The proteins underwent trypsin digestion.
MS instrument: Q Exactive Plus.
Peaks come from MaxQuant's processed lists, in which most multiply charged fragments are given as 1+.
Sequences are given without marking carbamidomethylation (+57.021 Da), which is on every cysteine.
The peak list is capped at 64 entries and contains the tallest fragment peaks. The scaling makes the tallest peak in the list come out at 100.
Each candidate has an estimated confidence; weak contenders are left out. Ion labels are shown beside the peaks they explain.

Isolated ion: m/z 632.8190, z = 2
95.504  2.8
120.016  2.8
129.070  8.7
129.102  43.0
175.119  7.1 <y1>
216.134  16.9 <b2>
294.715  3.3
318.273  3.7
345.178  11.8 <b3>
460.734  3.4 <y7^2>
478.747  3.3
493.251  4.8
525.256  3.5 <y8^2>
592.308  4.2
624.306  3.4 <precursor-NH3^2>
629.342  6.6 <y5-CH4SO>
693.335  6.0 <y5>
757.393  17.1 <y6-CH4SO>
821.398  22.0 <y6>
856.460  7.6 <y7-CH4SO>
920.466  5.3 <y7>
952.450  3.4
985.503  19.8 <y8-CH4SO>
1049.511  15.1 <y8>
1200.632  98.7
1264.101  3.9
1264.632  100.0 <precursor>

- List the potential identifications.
  SKEVQDM[Oxidation]QKR (prob. 0.99)